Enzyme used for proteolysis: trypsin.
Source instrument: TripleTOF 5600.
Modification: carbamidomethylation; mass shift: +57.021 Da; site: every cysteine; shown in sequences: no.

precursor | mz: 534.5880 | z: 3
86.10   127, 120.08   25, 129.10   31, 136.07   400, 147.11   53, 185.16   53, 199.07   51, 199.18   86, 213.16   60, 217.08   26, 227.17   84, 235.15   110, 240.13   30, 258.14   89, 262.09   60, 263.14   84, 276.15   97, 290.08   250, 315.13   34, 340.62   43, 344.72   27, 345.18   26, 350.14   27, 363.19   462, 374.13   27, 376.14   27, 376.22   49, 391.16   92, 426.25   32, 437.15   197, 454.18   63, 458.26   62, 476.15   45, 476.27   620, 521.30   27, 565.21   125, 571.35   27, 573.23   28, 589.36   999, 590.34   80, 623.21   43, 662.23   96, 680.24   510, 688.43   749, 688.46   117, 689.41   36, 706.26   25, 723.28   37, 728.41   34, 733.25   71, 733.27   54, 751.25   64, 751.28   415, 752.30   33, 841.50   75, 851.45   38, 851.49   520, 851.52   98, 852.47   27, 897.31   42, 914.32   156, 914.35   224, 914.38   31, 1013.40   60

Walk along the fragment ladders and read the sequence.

With a charge of 3+, the precursor at m/z 534.5880 amounts to 1600.742 Da as a neutral molecule.

y series, C-terminal end first, starting from the mass of water plus a proton (19.018):
y1 147.11: +128.09 = K
y2 276.15: +129.04 = E
y3 363.19: +87.04 = S
y4 476.27: +113.08 = L/I
y5 589.36: +113.09 = L/I
y6 688.43: +99.07 = V
y7 851.49: +163.06 = Y
Last y ion to whole peptide (MH+): 750.26 = an unassigned stretch

b series, read from the N-terminus, starting from a proton (1.007):
b2 290.08: +289.07 = possibly C(+57.02) + E (order not shown)
b3 437.15: +147.07 = F
b4 565.21: +128.06 = Q
b5 680.24: +115.03 = D
b6 751.28: +71.04 = A
b7 914.35: +163.07 = Y
b8 1013.40: +99.05 = V

Result: [289.07 Da]FQDAYVLLSEK, incomplete where a mass is shown. Read L as L or I.

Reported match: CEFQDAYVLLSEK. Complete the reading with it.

289.07 = C[Carbamidomethyl]E (calculated 289.073)
Calculated mass 1600.744 Da; observed 1600.742 Da.

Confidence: 99%
Ions assigned:
- 147.11: y_1
- 276.15: y_2
- 363.19: y_3
- 476.27: y_4
- 589.36: y_5
- 688.43: y_6
- 344.72: y_6++
- 851.49: y_7
- 426.25: y_7++
- 290.08: b_2
- 437.15: b_3
- 565.21: b_4
- 680.24: b_5
- 751.28: b_6
- 914.35: b_7
- 1013.40: b_8
- 258.14: y_2-H2O
- 345.18: y_3-H2O
- 458.26: y_4-H2O
- 571.35: y_5-H2O
- 662.23: b_5-H2O
- 733.25: b_6-H2O
- 897.31: b_7-NH3
- 262.09: a_2
- 723.28: a_6
- 199.07: internal-SE-H2O
- 199.18: internal-LL-CO
- 217.08: internal-SE
- 227.17: internal-LL
- 235.15: internal-YV-CO
- 263.14: internal-YV
- 315.13: internal-QDA
- 350.14: internal-DAY
- 376.22: internal-YVL
- 391.16: internal-FQD
- 86.10: immonium L/I
- 120.08: immonium F
- 136.07: immonium Y